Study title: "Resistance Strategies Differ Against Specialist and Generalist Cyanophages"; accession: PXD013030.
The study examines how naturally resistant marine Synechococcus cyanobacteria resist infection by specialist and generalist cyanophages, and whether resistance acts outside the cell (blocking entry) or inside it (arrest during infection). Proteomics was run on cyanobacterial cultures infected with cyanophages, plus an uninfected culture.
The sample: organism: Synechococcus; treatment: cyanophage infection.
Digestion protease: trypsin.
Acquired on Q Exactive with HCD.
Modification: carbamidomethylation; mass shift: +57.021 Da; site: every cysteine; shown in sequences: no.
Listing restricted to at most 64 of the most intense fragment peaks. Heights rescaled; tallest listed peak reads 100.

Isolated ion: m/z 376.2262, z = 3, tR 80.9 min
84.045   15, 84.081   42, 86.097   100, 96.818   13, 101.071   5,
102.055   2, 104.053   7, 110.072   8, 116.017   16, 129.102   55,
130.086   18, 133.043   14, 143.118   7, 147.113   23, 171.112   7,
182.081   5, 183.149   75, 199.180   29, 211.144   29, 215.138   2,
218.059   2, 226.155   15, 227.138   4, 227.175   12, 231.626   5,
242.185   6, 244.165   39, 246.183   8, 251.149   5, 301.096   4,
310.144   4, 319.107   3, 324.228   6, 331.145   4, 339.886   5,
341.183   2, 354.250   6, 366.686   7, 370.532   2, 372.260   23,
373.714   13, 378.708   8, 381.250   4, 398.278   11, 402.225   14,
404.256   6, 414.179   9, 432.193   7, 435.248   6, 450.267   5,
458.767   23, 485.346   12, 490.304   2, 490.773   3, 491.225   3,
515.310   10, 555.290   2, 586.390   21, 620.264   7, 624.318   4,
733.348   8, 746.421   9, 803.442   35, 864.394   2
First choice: PLLGCTIKPK (confidence 99%)
Molecular formula: C51H91N13O13S
Matched intensity: 79%
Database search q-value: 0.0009
Precursor neutral mass: 1125.657 Da
Residues the ladder does not order: none
Explained peaks:
84.081,immonium K-NH3
86.097,immonium L/I
129.102,y1-H2O
130.086,y1-NH3
133.043,immonium C(cam)
143.118,int(LG-CO)
147.113,y1
171.112,int(LG)
183.149,a2
199.180,int(LL-CO)
211.144,b2
215.138,int(TI)
218.059,int(GC)
226.155,y2-H2O
227.138,y2-NH3
227.175,int(LL)
242.185,int(IK)
244.165,y2
301.096,int(GCT-H2O)
319.107,int(GCT)
324.228,b3
331.145,int(LGC)
354.250,y3-H2O
372.260,y3
373.714,y6²⁺
381.250,b4
402.225,y7²⁺
432.193,int(LGCT)
458.767,y8²⁺
485.346,y4
515.310,y9²⁺
586.390,y5
624.318,b6-H2O
746.421,y6
803.442,y7